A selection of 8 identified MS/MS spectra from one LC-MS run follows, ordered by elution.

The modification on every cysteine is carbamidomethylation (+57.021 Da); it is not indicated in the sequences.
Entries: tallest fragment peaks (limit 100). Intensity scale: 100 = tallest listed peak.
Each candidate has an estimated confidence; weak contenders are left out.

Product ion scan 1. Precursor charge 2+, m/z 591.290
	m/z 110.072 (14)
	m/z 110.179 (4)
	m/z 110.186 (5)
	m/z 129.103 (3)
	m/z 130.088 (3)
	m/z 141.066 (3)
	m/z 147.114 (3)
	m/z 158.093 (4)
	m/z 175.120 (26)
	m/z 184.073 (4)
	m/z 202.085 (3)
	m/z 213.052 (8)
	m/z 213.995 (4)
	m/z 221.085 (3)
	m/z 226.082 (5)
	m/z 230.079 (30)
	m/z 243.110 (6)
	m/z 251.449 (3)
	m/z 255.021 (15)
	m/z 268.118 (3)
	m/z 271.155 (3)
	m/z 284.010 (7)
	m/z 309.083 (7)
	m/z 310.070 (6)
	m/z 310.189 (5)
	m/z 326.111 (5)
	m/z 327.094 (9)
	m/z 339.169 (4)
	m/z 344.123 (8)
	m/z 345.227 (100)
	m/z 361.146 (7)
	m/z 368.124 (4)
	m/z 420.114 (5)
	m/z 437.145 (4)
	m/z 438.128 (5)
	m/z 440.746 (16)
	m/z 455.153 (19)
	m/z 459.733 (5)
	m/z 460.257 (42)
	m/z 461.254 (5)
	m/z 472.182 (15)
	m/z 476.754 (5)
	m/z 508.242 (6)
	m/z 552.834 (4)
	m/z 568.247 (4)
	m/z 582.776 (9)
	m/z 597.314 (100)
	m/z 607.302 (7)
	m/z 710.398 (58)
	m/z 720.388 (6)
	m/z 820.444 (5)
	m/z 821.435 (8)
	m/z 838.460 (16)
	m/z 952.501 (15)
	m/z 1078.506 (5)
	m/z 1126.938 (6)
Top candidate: NDNQLHDGLR
Confidence: secure, 99%
PTMs: none; Elemental formula: C47H76N18O18; Protein match: Biorientation of chromosomes in cell division protein 1-like 2 (BOD1L2, Q8IYS8)
Matched peaks: 175.120 [y1+ +R], 345.227 [y3+ +GL], 460.257 [y4+ +D], 597.314 [y5+ +H], 710.398 [y6+ +L], 838.460 [y7+ +Q], 952.501 [y8+ +N], 476.754 [y8++], 230.079 [b2+ +ND], 344.123 [b3+ +N], 472.182 [b4+ +Q], 158.093 [y1-NH3+], 820.444 [y7-H2O+], 821.435 [y7-NH3+], 213.052 [b2-NH3+], 326.111 [b3-H2O+], 327.094 [b3-NH3+], 455.153 [b4-NH3+], 202.085 [a2+], 582.776 [precursor-NH3++], 243.110 [internal-NQ], 110.072 [H immonium]

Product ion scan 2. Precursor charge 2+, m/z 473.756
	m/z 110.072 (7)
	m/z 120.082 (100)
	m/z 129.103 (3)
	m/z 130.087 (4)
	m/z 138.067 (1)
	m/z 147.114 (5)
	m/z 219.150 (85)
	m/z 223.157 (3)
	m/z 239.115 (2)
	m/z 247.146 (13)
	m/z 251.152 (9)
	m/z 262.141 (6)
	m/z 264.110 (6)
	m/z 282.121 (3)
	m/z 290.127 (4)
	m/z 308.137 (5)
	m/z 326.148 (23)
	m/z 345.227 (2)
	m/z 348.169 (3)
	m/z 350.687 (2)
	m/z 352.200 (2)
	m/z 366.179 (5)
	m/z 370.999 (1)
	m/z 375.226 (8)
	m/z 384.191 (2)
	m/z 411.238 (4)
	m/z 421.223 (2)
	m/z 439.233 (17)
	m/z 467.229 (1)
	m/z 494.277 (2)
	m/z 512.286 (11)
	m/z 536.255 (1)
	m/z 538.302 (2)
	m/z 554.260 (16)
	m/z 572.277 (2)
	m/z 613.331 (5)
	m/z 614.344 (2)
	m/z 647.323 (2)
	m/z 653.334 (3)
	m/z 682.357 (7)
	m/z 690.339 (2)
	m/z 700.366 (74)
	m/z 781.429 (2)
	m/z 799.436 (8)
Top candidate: FVSTHLDK
Confidence: secure, 99%
PTMs: none; Elemental formula: C43H67N11O13
Matched peaks: 147.114 [y1+ +K], 262.141 [y2+ +D], 375.226 [y3+ +L], 512.286 [y4+ +H], 613.331 [y5+ +T], 700.366 [y6+ +S], 350.687 [y6++], 799.436 [y7+ +V], 247.146 [b2+ +FV], 129.103 [y1-H2O+], 130.087 [y1-NH3+], 494.277 [y4-H2O+], 682.357 [y6-H2O+], 781.429 [y7-H2O+], 219.150 [a2+], 223.157 [internal-HL-CO], 239.115 [internal-TH], 251.152 [internal-HL], 308.137 [internal-STH-H2O], 326.148 [internal-STH], 352.200 [internal-THL], 366.179 [internal-HLD], 439.233 [internal-STHL], 467.229 [internal-THLD], 110.072 [H immonium], 120.082 [F immonium]

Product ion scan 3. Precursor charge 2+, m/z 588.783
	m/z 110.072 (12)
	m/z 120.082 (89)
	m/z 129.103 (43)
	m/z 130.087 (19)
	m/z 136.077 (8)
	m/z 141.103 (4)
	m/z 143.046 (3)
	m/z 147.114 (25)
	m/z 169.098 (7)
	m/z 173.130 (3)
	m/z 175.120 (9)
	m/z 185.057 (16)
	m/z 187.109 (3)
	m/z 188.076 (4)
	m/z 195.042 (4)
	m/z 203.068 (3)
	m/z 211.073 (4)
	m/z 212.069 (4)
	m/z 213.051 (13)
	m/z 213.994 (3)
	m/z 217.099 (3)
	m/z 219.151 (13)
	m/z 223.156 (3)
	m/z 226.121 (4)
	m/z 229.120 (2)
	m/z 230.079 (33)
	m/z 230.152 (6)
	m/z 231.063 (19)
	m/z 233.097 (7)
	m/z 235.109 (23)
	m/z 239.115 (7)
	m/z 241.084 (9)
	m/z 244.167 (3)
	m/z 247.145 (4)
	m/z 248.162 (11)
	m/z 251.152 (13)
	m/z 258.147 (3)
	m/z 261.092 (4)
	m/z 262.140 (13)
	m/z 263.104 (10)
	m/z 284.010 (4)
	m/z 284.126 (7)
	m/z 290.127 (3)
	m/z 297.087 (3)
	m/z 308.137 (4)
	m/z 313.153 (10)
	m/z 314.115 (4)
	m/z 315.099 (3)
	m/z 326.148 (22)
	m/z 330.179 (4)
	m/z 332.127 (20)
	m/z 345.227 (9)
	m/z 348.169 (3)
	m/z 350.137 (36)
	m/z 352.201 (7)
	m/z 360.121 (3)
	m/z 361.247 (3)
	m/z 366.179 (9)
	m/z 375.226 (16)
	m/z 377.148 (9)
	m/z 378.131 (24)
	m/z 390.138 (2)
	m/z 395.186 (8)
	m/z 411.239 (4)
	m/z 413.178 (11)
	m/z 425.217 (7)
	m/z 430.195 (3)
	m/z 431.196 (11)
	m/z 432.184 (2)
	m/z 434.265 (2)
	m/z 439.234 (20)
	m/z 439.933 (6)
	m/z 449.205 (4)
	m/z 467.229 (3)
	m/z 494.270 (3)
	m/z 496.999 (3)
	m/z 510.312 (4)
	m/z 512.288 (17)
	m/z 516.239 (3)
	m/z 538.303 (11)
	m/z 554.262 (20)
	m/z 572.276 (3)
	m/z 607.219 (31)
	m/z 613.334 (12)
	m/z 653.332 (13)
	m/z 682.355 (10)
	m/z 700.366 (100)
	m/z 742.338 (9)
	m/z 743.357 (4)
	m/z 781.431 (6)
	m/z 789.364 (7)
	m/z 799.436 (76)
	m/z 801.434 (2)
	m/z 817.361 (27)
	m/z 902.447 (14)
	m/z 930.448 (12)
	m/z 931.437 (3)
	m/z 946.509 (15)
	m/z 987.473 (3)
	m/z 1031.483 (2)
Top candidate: DN[Deamidated]FVSTHLDK
Confidence: secure, 99%
PTMs: deamidation on N2; Elemental formula: C51H77N13O19
Matched peaks: 147.114 [y1+ +K], 262.140 [y2+ +D], 375.226 [y3+ +L], 512.288 [y4+ +H], 613.334 [y5+ +T], 700.366 [y6+ +S], 799.436 [y7+ +V], 946.509 [y8+ +F], 231.063 [b2+ +DN[Deamidated]], 378.131 [b3+ +F], 129.103 [y1-H2O+], 130.087 [y1-NH3+], 494.270 [y4-H2O+], 682.355 [y6-H2O+], 781.431 [y7-H2O+], 213.051 [b2-H2O+], 360.121 [b3-H2O+], 203.068 [a2+], 350.137 [a3+], 169.098 [internal-VS-H2O], 187.109 [internal-VS], 219.151 [internal-FV-CO], 223.156 [internal-HL-CO], 229.120 [internal-LD], 235.109 [internal-N[Deamidated]F-CO], 239.115 [internal-TH], 247.145 [internal-FV], 251.152 [internal-HL], 263.104 [internal-N[Deamidated]F], 308.137 [internal-STH-H2O], 326.148 [internal-STH], 352.201 [internal-THL], 366.179 [internal-HLD], 425.217 [internal-VSTH], 439.234 [internal-STHL], 449.205 [internal-N[Deamidated]FVS], 467.229 [internal-THLD], 110.072 [H immonium], 120.082 [F immonium]

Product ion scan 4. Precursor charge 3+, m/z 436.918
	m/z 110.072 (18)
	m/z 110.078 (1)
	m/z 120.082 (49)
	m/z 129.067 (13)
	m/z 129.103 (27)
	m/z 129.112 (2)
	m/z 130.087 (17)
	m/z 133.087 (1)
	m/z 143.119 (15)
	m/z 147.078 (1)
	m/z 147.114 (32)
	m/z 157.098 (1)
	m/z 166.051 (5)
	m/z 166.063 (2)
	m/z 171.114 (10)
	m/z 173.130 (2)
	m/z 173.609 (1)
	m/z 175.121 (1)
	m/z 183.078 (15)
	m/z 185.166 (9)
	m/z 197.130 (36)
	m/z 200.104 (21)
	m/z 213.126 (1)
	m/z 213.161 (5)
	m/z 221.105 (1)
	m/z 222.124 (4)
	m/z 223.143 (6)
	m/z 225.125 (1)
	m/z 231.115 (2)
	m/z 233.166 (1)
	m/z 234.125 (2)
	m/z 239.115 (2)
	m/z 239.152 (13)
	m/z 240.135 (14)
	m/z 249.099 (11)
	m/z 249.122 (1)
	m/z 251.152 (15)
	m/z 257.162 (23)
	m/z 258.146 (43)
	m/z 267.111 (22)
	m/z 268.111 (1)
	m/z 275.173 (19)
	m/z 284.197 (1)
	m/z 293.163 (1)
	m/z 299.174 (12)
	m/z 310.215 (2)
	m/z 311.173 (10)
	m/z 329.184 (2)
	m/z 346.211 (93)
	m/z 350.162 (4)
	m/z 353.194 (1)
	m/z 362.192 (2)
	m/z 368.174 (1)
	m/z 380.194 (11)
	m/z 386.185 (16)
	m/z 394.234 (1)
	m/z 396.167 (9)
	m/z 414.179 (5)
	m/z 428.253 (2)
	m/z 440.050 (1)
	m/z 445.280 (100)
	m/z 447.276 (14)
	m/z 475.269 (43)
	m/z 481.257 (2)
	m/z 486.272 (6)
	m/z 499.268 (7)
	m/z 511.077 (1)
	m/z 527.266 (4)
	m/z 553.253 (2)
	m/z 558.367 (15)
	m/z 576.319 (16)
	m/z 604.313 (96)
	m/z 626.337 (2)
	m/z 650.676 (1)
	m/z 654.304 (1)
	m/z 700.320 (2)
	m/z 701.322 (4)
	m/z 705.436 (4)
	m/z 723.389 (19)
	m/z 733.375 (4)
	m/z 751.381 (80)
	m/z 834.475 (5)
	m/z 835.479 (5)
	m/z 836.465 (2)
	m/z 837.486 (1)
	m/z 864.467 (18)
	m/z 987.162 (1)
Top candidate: [Gln->pyro-Glu]-QIIHEFLVAQK
Confidence: secure, 99%
PTMs: cyclisation to pyroglutamate on the N-terminus; Elemental formula: C62H97N15O16; Protein match: Biorientation of chromosomes in cell division protein 1-like 2 (BOD1L2, Q8IYS8)
Matched peaks: 147.114 [y1+ +K], 275.173 [y2+ +Q], 346.211 [y3+ +A], 173.609 [y3++], 445.280 [y4+ +V], 223.143 [y4++], 558.367 [y5+ +L], 705.436 [y6+ +F], 834.475 [y7+ +E], 486.272 [y8++ +H], 225.125 [b2+ +[Gln->pyro-Glu]-QI], 475.269 [b4+ +IH], 604.313 [b5+ +E], 751.381 [b6+ +F], 864.467 [b7+ +L], 129.103 [y1-H2O+], 130.087 [y1-NH3+], 257.162 [y2-H2O+], 258.146 [y2-NH3+], 329.184 [y3-NH3+], 428.253 [y4-NH3+], 733.375 [b6-H2O+], 197.130 [a2+], 310.215 [a3+], 447.276 [a4+], 576.319 [a5+], 723.389 [a6+], 143.119 [internal-VA-CO], 171.114 [internal-VA], 185.166 [internal-LV-CO], 200.104 [internal-AQ], 213.161 [internal-LV], 239.115 [internal-HE-CO], 249.099 [internal-HE-H2O], 251.152 [internal-IH], 267.111 [internal-HE], 284.197 [internal-LVA], 299.174 [internal-VAQ], 380.194 [internal-IHE], 396.167 [internal-HEF-H2O], 414.179 [internal-HEF], 527.266 [internal-IHEF], 110.072 [H immonium], 120.082 [F immonium]

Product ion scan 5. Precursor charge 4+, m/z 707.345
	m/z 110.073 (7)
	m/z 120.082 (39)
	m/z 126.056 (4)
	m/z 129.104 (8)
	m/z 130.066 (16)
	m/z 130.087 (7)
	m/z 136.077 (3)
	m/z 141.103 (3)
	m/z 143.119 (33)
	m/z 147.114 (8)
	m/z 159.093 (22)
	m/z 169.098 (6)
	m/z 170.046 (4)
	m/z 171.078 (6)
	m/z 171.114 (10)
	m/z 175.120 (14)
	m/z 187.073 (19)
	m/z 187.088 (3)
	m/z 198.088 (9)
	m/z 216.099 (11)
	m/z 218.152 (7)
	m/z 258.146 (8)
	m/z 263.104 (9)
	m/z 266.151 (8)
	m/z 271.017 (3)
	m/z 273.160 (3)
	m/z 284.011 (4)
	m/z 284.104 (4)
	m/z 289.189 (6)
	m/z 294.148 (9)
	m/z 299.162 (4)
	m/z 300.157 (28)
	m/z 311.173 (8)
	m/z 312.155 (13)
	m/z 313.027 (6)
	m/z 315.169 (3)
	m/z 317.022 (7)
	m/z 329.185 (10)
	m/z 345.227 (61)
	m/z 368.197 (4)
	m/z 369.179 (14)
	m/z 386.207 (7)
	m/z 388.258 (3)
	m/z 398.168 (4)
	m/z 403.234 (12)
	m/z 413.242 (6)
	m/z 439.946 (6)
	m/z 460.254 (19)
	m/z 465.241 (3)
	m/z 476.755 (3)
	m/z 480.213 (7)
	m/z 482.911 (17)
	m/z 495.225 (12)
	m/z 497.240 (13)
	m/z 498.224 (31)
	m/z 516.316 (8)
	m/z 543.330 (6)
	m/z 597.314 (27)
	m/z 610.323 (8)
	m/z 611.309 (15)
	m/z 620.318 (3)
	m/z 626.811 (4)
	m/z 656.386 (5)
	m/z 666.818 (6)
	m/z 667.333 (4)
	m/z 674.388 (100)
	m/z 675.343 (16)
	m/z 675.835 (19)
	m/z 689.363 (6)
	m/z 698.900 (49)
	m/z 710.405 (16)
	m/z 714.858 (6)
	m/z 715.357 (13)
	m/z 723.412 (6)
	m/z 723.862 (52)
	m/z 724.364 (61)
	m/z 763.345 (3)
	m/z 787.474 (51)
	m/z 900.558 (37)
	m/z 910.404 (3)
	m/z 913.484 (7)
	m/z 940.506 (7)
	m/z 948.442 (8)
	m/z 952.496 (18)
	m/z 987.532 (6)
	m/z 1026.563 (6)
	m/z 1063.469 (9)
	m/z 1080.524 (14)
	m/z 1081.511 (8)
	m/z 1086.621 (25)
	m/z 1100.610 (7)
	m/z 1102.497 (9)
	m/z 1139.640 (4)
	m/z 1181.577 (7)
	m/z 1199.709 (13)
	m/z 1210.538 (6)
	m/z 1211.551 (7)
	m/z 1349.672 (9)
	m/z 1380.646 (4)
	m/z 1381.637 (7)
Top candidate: [Acetyl]-VSTHLDKQEWNPPANDNQLHDGLR
Confidence: probable, 90%
PTMs: acetylation on the N-terminus; Elemental formula: C121H184N38O41; Protein match: Biorientation of chromosomes in cell division protein 1-like 2 (BOD1L2, Q8IYS8)
Matched peaks: 175.120 [y1+ +R], 345.227 [y3+ +GL], 460.254 [y4+ +D], 597.314 [y5+ +H], 299.162 [y5++], 710.405 [y6+ +L], 952.496 [y8+ +NQ], 476.755 [y8++], 1181.577 [y10+ +ND], 626.811 [y11++ +A], 1349.672 [y12+ +P], 675.343 [y12++], 723.862 [y13++ +P], 482.911 [y13+++], 1080.524 [b9+], 1380.646 [b11+ +WN], 666.818 [y12-NH3++], 714.858 [y13-H2O++], 715.357 [y13-NH3++], 312.155 [b3-H2O+], 266.151 [internal-PPA], 368.197 [internal-KQE-H2O], 386.207 [internal-KQE], 398.168 [internal-PAND], 495.225 [internal-PPAND], 110.073 [H immonium], 159.093 [W immonium], 724.364 [y13++ isotope]

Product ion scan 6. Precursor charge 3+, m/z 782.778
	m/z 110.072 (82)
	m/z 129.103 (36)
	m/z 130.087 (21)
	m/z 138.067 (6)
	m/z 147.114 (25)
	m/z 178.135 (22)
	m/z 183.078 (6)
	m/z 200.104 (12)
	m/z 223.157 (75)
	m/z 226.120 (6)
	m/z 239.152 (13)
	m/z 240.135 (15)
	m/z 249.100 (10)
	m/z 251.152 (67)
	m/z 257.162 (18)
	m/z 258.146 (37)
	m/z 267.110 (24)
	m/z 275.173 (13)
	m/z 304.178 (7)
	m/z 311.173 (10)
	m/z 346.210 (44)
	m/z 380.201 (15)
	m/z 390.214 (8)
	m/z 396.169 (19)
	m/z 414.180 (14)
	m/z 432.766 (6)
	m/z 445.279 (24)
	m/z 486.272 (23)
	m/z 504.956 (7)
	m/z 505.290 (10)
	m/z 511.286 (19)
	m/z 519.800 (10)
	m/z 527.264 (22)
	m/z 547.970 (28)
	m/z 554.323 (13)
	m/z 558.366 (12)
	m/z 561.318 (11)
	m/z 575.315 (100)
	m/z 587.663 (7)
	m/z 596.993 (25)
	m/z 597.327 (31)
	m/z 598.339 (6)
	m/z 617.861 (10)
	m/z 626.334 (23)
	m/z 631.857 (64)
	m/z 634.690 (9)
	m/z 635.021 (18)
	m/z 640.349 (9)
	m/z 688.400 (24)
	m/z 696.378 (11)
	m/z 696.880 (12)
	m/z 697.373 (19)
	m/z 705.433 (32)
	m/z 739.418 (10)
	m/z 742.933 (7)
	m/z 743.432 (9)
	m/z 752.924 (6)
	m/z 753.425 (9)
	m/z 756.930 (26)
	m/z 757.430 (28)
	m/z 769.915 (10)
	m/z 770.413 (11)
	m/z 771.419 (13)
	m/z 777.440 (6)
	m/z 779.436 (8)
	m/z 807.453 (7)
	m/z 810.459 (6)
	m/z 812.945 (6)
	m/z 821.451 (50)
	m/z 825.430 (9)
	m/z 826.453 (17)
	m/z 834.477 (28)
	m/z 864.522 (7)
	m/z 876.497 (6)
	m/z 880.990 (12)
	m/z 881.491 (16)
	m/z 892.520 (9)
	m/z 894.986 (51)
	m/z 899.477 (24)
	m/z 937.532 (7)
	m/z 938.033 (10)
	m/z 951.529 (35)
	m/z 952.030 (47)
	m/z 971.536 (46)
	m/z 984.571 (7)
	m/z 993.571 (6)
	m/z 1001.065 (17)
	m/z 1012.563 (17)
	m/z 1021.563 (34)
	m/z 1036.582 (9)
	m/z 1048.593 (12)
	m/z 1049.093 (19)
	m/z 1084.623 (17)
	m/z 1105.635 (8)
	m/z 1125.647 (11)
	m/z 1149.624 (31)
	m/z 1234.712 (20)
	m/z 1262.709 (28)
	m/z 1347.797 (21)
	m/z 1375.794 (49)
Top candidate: HIFRPQIEQIIHEFLVAQK
Confidence: secure, 99%
PTMs: none; Elemental formula: C110H172N30O27; Protein match: Biorientation of chromosomes in cell division protein 1-like 2 (BOD1L2, Q8IYS8)
Matched peaks: 147.114 [y1+ +K], 275.173 [y2+ +Q], 346.210 [y3+ +A], 445.279 [y4+ +V], 558.366 [y5+ +L], 705.433 [y6+ +F], 834.477 [y7+ +E], 971.536 [y8+ +H], 486.272 [y8++], 1084.623 [y9+ +I], 1048.593 [y17++], 251.152 [b2+ +HI], 554.323 [b4+ +FR], 779.436 [b6+ +PQ], 892.520 [b7+ +I], 1021.563 [b8+ +E], 511.286 [b8++], 1149.624 [b9+ +Q], 575.315 [b9++], 1262.709 [b10+ +I], 631.857 [b10++], 1375.794 [b11+ +I], 688.400 [b11++], 756.930 [b12++ +H], 821.451 [b13++ +E], 894.986 [b14++ +F], 951.529 [b15++ +L], 1001.065 [b16++ +V], 1036.582 [b17++ +A], 129.103 [y1-H2O+], 130.087 [y1-NH3+], 257.162 [y2-H2O+], 258.146 [y2-NH3+], 812.945 [b13-NH3++], 223.157 [a2+], 864.522 [a7+], 993.571 [a8+], 1234.712 [a10+], 1347.797 [a11+], 200.104 [internal-AQ], 226.120 [internal-PQ], 249.100 [internal-HE-H2O], 267.110 [internal-HE], 304.178 [internal-FR], 396.169 [internal-HEF-H2O], 414.180 [internal-HEF], 527.264 [internal-IHEF], 110.072 [H immonium], 757.430 [b12++ isotope], 952.030 [b15++ isotope], 1049.093 [y17++ isotope]

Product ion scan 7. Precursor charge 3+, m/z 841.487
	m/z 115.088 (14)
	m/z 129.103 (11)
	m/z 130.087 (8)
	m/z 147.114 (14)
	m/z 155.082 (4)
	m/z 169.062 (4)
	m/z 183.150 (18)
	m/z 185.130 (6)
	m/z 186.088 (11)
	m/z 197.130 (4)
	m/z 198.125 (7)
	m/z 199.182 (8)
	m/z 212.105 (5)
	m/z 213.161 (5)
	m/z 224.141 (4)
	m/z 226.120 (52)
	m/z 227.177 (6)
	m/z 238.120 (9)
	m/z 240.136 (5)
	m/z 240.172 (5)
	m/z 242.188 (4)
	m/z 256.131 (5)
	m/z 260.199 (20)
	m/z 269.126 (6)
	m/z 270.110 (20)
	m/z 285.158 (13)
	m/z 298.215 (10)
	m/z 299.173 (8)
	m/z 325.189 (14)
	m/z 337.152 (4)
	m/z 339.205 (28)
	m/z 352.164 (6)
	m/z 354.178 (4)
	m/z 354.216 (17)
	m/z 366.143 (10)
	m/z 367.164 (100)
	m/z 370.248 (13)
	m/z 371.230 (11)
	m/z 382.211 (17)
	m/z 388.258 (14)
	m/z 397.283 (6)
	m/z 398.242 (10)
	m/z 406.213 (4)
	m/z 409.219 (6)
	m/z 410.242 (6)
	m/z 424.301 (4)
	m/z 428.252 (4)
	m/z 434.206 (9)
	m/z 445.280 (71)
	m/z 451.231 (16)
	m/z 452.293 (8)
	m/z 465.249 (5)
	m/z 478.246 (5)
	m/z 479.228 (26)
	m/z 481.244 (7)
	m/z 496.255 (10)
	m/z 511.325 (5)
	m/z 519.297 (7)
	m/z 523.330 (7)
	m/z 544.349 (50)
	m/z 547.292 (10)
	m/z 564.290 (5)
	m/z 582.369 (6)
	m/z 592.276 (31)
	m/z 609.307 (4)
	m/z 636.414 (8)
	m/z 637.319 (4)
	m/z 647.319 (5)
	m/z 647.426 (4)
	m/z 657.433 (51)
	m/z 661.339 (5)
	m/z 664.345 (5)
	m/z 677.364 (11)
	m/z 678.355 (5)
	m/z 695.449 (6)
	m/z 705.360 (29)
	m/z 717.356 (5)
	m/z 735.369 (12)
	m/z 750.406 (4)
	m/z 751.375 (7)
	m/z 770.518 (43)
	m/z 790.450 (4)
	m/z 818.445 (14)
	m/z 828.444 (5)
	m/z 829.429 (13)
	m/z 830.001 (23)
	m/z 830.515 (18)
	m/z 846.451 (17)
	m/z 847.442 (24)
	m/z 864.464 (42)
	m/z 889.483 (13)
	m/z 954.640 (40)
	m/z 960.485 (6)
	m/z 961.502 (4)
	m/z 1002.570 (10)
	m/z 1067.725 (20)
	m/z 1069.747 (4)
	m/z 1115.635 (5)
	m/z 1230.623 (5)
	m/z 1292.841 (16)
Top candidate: GGGPINPASLPPGDPQLIAIIVGQLK
Confidence: secure, 99%
PTMs: none; Elemental formula: C115H192N30O33; Protein match: Biorientation of chromosomes in cell division protein 1-like 2 (BOD1L2, Q8IYS8)
Matched peaks: 147.114 [y1+ +K], 260.199 [y2+ +L], 388.258 [y3+ +Q], 445.280 [y4+ +G], 544.349 [y5+ +V], 657.433 [y6+ +I], 770.518 [y7+ +I], 954.640 [y9+ +IA], 1067.725 [y10+ +L], 1292.841 [y12+ +PQ], 830.001 [y16++], 269.126 [b4+], 382.211 [b5+ +I], 496.255 [b6+ +N], 664.345 [b8+ +PA], 751.375 [b9+ +S], 864.464 [b10+ +L], 1230.623 [b14+], 129.103 [y1-H2O+], 130.087 [y1-NH3+], 242.188 [y2-H2O+], 370.248 [y3-H2O+], 371.230 [y3-NH3+], 428.252 [y4-NH3+], 478.246 [b6-H2O+], 479.228 [b6-NH3+], 647.319 [b8-NH3+], 846.451 [b10-H2O+], 847.442 [b10-NH3+], 354.216 [a5+], 155.082 [internal-GP], 185.130 [internal-IA], 186.088 [internal-GQ], 198.125 [internal-PQ-CO], 199.182 [internal-LI-CO], 212.105 [internal-NP], 213.161 [internal-IV], 226.120 [internal-PQ], 227.177 [internal-LI], 238.120 [internal-PAS-H2O], 256.131 [internal-PAS], 270.110 [internal-PGD], 285.158 [internal-VGQ], 298.215 [internal-LIA], 299.173 [internal-GQL], 325.189 [internal-PIN], 339.205 [internal-PQL], 367.164 [internal-PPGD], 397.283 [internal-AIIV], 398.242 [internal-IVGQ], 452.293 [internal-PQLI], 523.330 [internal-PQLIA], 592.276 [internal-PPGDPQ], 636.414 [internal-PQLIAI]

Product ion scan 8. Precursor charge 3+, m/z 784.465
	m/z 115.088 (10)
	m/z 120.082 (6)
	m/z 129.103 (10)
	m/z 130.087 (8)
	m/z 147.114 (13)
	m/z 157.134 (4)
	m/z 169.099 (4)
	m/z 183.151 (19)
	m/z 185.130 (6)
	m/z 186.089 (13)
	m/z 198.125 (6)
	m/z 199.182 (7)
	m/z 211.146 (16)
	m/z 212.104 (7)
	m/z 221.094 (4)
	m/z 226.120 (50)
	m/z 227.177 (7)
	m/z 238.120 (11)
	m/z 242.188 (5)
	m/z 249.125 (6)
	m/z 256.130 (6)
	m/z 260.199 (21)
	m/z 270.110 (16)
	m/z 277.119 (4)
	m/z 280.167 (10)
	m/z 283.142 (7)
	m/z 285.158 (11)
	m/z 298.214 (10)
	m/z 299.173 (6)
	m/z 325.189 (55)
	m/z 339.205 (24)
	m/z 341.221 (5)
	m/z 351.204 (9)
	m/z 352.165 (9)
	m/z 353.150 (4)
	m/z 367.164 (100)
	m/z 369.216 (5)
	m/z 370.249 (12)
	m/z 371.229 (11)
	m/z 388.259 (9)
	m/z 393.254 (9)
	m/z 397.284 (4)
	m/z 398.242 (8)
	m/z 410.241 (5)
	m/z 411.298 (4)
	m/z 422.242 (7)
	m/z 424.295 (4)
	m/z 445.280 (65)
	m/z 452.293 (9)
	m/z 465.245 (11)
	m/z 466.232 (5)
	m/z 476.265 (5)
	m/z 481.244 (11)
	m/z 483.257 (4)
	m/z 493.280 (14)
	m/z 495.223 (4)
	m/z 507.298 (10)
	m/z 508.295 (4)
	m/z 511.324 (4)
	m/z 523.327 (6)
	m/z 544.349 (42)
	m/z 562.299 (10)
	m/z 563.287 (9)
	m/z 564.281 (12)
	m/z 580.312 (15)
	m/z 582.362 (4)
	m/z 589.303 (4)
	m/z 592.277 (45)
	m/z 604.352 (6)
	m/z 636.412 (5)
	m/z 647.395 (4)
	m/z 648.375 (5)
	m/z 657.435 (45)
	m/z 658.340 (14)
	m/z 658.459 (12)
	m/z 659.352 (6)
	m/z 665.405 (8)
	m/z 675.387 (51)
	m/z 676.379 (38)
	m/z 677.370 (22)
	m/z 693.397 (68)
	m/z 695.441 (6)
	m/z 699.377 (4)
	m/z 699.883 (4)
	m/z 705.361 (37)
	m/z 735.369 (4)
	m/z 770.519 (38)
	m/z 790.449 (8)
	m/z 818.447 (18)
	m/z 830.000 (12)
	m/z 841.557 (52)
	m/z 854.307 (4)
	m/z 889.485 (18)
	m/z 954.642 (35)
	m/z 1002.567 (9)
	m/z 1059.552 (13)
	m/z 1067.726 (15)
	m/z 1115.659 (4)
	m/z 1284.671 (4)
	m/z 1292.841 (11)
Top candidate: PINPASLPPGDPQLIAIIVGQLK
Confidence: secure, 99%
PTMs: none; Elemental formula: C109H183N27O30; Protein match: Biorientation of chromosomes in cell division protein 1-like 2 (BOD1L2, Q8IYS8)
Matched peaks: 147.114 [y1+ +K], 260.199 [y2+ +L], 388.259 [y3+ +Q], 445.280 [y4+ +G], 544.349 [y5+ +V], 657.435 [y6+ +I], 770.519 [y7+ +I], 841.557 [y8+ +A], 954.642 [y9+ +I], 1067.726 [y10+ +L], 1292.841 [y12+ +PQ], 830.000 [y16++], 211.146 [b2+ +PI], 325.189 [b3+ +N], 422.242 [b4+ +P], 493.280 [b5+ +A], 580.312 [b6+ +S], 693.397 [b7+ +L], 790.449 [b8+ +P], 1059.552 [b11+ +PGD], 1284.671 [b13+ +PQ], 129.103 [y1-H2O+], 130.087 [y1-NH3+], 242.188 [y2-H2O+], 370.249 [y3-H2O+], 371.229 [y3-NH3+], 562.299 [b6-H2O+], 563.287 [b6-NH3+], 675.387 [b7-H2O+], 183.151 [a2+], 665.405 [a7+], 157.134 [internal-IA-CO], 169.099 [internal-PA], 185.130 [internal-IA], 186.089 [internal-GQ], 198.125 [internal-PQ-CO], 199.182 [internal-LI-CO], 212.104 [internal-NP], 226.120 [internal-PQ], 227.177 [internal-LI], 238.120 [internal-PAS-H2O], 256.130 [internal-PAS], 270.110 [internal-PGD], 283.142 [internal-NPA], 285.158 [internal-VGQ], 298.214 [internal-LIA], 299.173 [internal-GQL], 339.205 [internal-PQL], 367.164 [internal-PPGD], 369.216 [internal-PASL], 397.284 [internal-AIIV], 398.242 [internal-IVGQ], 411.298 [internal-LIAI], 452.293 [internal-PQLI], 495.223 [internal-PGDPQ], 523.327 [internal-PQLIA], 592.277 [internal-PPGDPQ], 636.412 [internal-PQLIAI]

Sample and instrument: Organism(s): Homo sapiens. MS/MS fragmentation: HCD.